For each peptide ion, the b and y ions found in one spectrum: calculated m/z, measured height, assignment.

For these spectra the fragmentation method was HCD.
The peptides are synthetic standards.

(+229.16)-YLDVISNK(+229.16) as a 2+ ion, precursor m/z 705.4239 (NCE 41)
MZ = 1034.57 intensity = 1.0 ion = b(7)
MZ = 1017.61 intensity = 5.0 ion = y(7)
MZ = 920.53 intensity = 3.0 ion = b(6)
MZ = 904.53 intensity = 6.0 ion = y(6)
MZ = 833.50 intensity = 11.0 ion = b(5)
MZ = 789.50 intensity = 10.0 ion = y(5)
MZ = 720.41 intensity = 28.0 ion = b(4)
MZ = 690.43 intensity = 13.0 ion = y(4)
MZ = 621.34 intensity = 100.0 ion = b(3)
MZ = 577.35 intensity = 30.0 ion = y(3)
MZ = 506.32 intensity = 12.0 ion = b(2)
MZ = 490.32 intensity = 12.0 ion = y(2)
MZ = 393.23 intensity = 37.0 ion = b(1)
MZ = 376.28 intensity = 16.0 ion = y(1)

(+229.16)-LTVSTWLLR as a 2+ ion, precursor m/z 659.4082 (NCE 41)
MZ = 1030.61 intensity = 13.0 ion = b(7)
MZ = 975.56 intensity = 37.0 ion = y(8)
MZ = 917.53 intensity = 27.0 ion = b(6)
MZ = 874.51 intensity = 17.0 ion = y(7)
MZ = 775.45 intensity = 15.0 ion = y(6)
MZ = 731.45 intensity = 71.0 ion = b(5)
MZ = 688.41 intensity = 9.0 ion = y(5)
MZ = 630.40 intensity = 33.0 ion = b(4)
MZ = 587.37 intensity = 8.0 ion = y(4)
MZ = 543.37 intensity = 25.0 ion = b(3)
MZ = 444.30 intensity = 32.0 ion = b(2)
MZ = 401.29 intensity = 8.0 ion = y(3)
MZ = 343.25 intensity = 36.0 ion = b(1)
MZ = 288.20 intensity = 11.0 ion = y(2)
MZ = 175.12 intensity = 100.0 ion = y(1)

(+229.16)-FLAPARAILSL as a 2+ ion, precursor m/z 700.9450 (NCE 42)
MZ = 1069.67 intensity = 2.0 ion = b(8)
MZ = 1024.65 intensity = 25.0 ion = y(10)
MZ = 911.57 intensity = 35.0 ion = y(9)
MZ = 885.55 intensity = 2.0 ion = b(6)
MZ = 840.53 intensity = 29.0 ion = y(8)
MZ = 743.48 intensity = 2.0 ion = y(7)
MZ = 729.45 intensity = 14.0 ion = b(5)
MZ = 672.44 intensity = 3.0 ion = y(6)
MZ = 658.41 intensity = 3.0 ion = b(4)
MZ = 635.40 intensity = 10.0 ion = b(10)++
MZ = 591.88 intensity = 8.0 ion = b(9)++
MZ = 561.36 intensity = 100.0 ion = b(3)
MZ = 535.34 intensity = 17.0 ion = b(8)++
MZ = 490.32 intensity = 47.0 ion = b(2)
MZ = 478.80 intensity = 12.0 ion = b(7)++
MZ = 456.29 intensity = 9.0 ion = y(9)++
MZ = 443.28 intensity = 31.0 ion = b(6)++
MZ = 377.24 intensity = 64.0 ion = b(1)
MZ = 219.13 intensity = 19.0 ion = y(2)
MZ = 132.10 intensity = 7.0 ion = y(1)

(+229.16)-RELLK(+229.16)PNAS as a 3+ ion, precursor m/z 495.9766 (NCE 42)
MZ = 858.52 intensity = 14.6 ion = y(6)
MZ = 745.44 intensity = 39.6 ion = y(5)
MZ = 741.48 intensity = 81.2 ion = b(4)
MZ = 655.42 intensity = 56.3 ion = b(7)++
MZ = 628.40 intensity = 17.7 ion = b(3)
MZ = 549.87 intensity = 100.0 ion = b(5)++
MZ = 515.31 intensity = 25.0 ion = b(2)
MZ = 388.18 intensity = 52.1 ion = y(4)
MZ = 371.24 intensity = 13.5 ion = b(4)++
MZ = 314.70 intensity = 16.7 ion = b(3)++
MZ = 291.13 intensity = 10.4 ion = y(3)
MZ = 258.16 intensity = 43.7 ion = b(2)++
MZ = 193.64 intensity = 36.5 ion = b(1)++
MZ = 177.09 intensity = 11.5 ion = y(2)
MZ = 106.05 intensity = 20.8 ion = y(1)

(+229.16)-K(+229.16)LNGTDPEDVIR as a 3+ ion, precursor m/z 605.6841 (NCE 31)
MZ = 820.97 intensity = 5.0 ion = b(11)++
MZ = 764.42 intensity = 10.0 ion = b(10)++
MZ = 728.39 intensity = 42.5 ion = y(6)
MZ = 714.89 intensity = 35.0 ion = b(9)++
MZ = 657.38 intensity = 5.0 ion = b(8)++
MZ = 544.33 intensity = 100.0 ion = b(6)++
MZ = 502.30 intensity = 5.0 ion = y(4)
MZ = 407.78 intensity = 5.0 ion = b(3)++
MZ = 387.27 intensity = 17.5 ion = y(3)
MZ = 350.76 intensity = 2.5 ion = b(2)++
MZ = 294.22 intensity = 2.5 ion = b(1)++
MZ = 175.12 intensity = 15.0 ion = y(1)

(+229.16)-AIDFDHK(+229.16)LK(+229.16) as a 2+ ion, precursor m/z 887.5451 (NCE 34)
MZ = 1473.88 intensity = 7.0 ion = y(8)
MZ = 1398.81 intensity = 7.0 ion = b(8)
MZ = 1360.80 intensity = 15.0 ion = y(7)
MZ = 1285.73 intensity = 16.0 ion = b(7)
MZ = 1245.77 intensity = 24.0 ion = y(6)
MZ = 1098.70 intensity = 10.0 ion = y(5)
MZ = 983.68 intensity = 82.0 ion = y(4)
MZ = 928.47 intensity = 20.0 ion = b(6)
MZ = 846.62 intensity = 30.0 ion = y(3)
MZ = 791.41 intensity = 100.0 ion = b(5)
MZ = 737.45 intensity = 3.0 ion = y(8)++
MZ = 699.91 intensity = 5.0 ion = b(8)++
MZ = 680.90 intensity = 4.0 ion = y(7)++
MZ = 676.39 intensity = 10.0 ion = b(4)
MZ = 643.37 intensity = 12.0 ion = b(7)++
MZ = 623.39 intensity = 15.0 ion = y(6)++
MZ = 549.86 intensity = 3.0 ion = y(5)++
MZ = 529.32 intensity = 89.0 ion = b(3)
MZ = 492.34 intensity = 49.0 ion = y(4)++
MZ = 489.36 intensity = 41.0 ion = y(2)
MZ = 414.29 intensity = 26.0 ion = b(2)
MZ = 376.28 intensity = 42.0 ion = y(1)
MZ = 301.21 intensity = 66.0 ion = b(1)

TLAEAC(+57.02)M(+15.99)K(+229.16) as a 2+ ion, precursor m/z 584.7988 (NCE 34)
MZ = 954.46 intensity = 43.0 ion = y(6)
MZ = 883.42 intensity = 36.0 ion = y(5)
MZ = 754.38 intensity = 85.0 ion = y(4)
MZ = 683.34 intensity = 77.0 ion = y(3)
MZ = 534.27 intensity = 6.0 ion = y(7)++
MZ = 523.31 intensity = 64.0 ion = y(2)
MZ = 486.26 intensity = 8.0 ion = b(5)
MZ = 477.73 intensity = 34.0 ion = y(6)++
MZ = 442.21 intensity = 8.0 ion = y(5)++
MZ = 415.22 intensity = 19.0 ion = b(4)
MZ = 377.69 intensity = 51.0 ion = y(4)++
MZ = 376.28 intensity = 56.0 ion = y(1)
MZ = 286.18 intensity = 46.0 ion = b(3)
MZ = 215.14 intensity = 100.0 ion = b(2)

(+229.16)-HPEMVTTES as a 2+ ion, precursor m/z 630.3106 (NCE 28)
MZ = 1025.53 intensity = 10.2 ion = b(7)
MZ = 924.48 intensity = 33.9 ion = b(6)
MZ = 823.43 intensity = 84.8 ion = b(5)
MZ = 724.36 intensity = 62.7 ion = b(4)
MZ = 593.32 intensity = 32.2 ion = b(3)
MZ = 577.79 intensity = 8.5 ion = b(8)++
MZ = 536.26 intensity = 6.8 ion = y(5)
MZ = 513.27 intensity = 6.8 ion = b(7)++
MZ = 462.74 intensity = 30.5 ion = b(6)++
MZ = 437.19 intensity = 30.5 ion = y(4)
MZ = 412.22 intensity = 62.7 ion = b(5)++
MZ = 367.23 intensity = 100.0 ion = b(1)
MZ = 362.69 intensity = 81.3 ion = b(4)++
MZ = 336.14 intensity = 39.0 ion = y(3)
MZ = 235.09 intensity = 50.8 ion = y(2)
MZ = 106.05 intensity = 10.2 ion = y(1)

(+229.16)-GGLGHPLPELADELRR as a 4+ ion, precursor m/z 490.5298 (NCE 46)
MZ = 1098.59 intensity = 1.0 ion = y(9)
MZ = 1001.54 intensity = 1.0 ion = y(8)
MZ = 872.49 intensity = 2.0 ion = y(7)
MZ = 759.41 intensity = 3.0 ion = y(6)
MZ = 688.37 intensity = 2.0 ion = y(5)
MZ = 651.38 intensity = 16.0 ion = b(5)
MZ = 606.34 intensity = 2.0 ion = y(10)++
MZ = 573.35 intensity = 6.0 ion = y(4)
MZ = 549.80 intensity = 20.0 ion = y(9)++
MZ = 514.32 intensity = 100.0 ion = b(4)
MZ = 501.27 intensity = 5.0 ion = y(8)++
MZ = 457.30 intensity = 42.0 ion = b(3)
MZ = 444.30 intensity = 3.0 ion = y(3)
MZ = 436.75 intensity = 12.0 ion = y(7)++
MZ = 431.26 intensity = 2.0 ion = b(7)++
MZ = 380.21 intensity = 3.0 ion = y(6)++
MZ = 374.72 intensity = 2.0 ion = b(6)++
MZ = 344.69 intensity = 1.0 ion = y(5)++
MZ = 344.21 intensity = 32.0 ion = b(2)
MZ = 331.22 intensity = 1.0 ion = y(2)
MZ = 326.19 intensity = 12.0 ion = b(5)++
MZ = 287.18 intensity = 9.0 ion = y(4)++
MZ = 222.66 intensity = 6.0 ion = y(3)++
MZ = 175.12 intensity = 37.0 ion = y(1)

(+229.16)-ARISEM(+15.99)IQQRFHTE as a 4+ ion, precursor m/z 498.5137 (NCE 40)
MZ = 945.45 intensity = 3.7 ion = y(7)
MZ = 817.40 intensity = 6.2 ion = y(6)
MZ = 786.47 intensity = 4.9 ion = b(5)
MZ = 651.86 intensity = 4.9 ion = b(9)++
MZ = 587.83 intensity = 7.4 ion = b(8)++
MZ = 581.65 intensity = 13.6 ion = b(12)+++
MZ = 535.96 intensity = 9.9 ion = b(11)+++
MZ = 529.77 intensity = 3.7 ion = y(8)++
MZ = 523.80 intensity = 7.4 ion = b(7)++
MZ = 486.94 intensity = 69.1 ion = b(10)+++
MZ = 467.25 intensity = 55.6 ion = b(6)++
MZ = 393.74 intensity = 100.0 ion = b(5)++
MZ = 386.17 intensity = 7.4 ion = y(3)
MZ = 329.22 intensity = 13.6 ion = b(4)++
MZ = 301.21 intensity = 12.3 ion = b(1)
MZ = 285.70 intensity = 2.5 ion = b(3)++
MZ = 249.11 intensity = 75.3 ion = y(2)
MZ = 229.16 intensity = 24.7 ion = b(2)++
MZ = 148.06 intensity = 82.7 ion = y(1)

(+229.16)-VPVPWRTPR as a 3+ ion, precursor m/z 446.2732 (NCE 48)
MZ = 812.45 intensity = 2.0 ion = y(6)
MZ = 525.36 intensity = 11.0 ion = b(3)
MZ = 504.79 intensity = 4.0 ion = y(8)++
MZ = 456.26 intensity = 1.0 ion = y(7)++
MZ = 426.29 intensity = 8.0 ion = b(2)
MZ = 406.73 intensity = 9.0 ion = y(6)++
MZ = 373.22 intensity = 5.0 ion = y(3)
MZ = 358.20 intensity = 1.0 ion = y(5)++
MZ = 329.24 intensity = 100.0 ion = b(1)
MZ = 272.17 intensity = 10.0 ion = y(2)
MZ = 175.12 intensity = 14.0 ion = y(1)